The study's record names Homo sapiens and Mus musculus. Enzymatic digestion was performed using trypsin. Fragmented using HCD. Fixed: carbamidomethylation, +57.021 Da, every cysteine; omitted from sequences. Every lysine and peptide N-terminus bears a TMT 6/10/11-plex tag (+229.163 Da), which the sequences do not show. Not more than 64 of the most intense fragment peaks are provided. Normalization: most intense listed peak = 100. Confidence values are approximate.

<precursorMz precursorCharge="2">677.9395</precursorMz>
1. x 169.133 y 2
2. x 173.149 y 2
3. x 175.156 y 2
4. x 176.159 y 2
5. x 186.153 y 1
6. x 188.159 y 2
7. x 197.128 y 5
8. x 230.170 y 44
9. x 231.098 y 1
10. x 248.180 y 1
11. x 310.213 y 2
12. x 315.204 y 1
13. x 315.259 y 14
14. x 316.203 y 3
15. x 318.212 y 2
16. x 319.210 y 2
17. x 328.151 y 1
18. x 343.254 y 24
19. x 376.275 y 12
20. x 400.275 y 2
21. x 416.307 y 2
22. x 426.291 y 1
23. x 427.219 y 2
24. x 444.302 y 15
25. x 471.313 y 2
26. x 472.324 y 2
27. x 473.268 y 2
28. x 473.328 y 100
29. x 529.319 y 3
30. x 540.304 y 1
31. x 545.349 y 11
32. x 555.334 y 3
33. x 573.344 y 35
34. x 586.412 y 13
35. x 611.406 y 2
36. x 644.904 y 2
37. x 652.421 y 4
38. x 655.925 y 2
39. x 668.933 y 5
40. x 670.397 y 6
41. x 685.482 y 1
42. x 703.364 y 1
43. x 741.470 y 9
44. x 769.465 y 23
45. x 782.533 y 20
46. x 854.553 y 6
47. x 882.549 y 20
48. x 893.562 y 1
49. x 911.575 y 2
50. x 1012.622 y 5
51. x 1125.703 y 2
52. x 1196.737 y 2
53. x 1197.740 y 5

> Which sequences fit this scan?
LTEPVIPK (99%)

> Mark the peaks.
169.133	PV-CO internal
197.128	PV internal
230.170	intact tag
231.098	TE internal
310.213	PVI internal
315.259	a1
328.151	TEP internal
343.254	b1
376.275	y1
416.307	a2
426.291	b2-H2O
427.219	TEPV internal
444.302	b2
473.328	y2
545.349	a3
555.334	b3-H2O
573.344	b3
586.412	y3
668.933	precursor-H2O^2+
670.397	b4
685.482	y4
741.470	a5
769.465	b5
782.533	y5
854.553	a6
882.549	b6
893.562	y6-H2O
911.575	y6
1012.622	y7

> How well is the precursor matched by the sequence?
The expected m/z is 677.9391, making the error +0.5 ppm.

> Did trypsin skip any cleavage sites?
None.

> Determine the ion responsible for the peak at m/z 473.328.
m/z 473.328: y2, the last 2 residues (PK), charge 1+.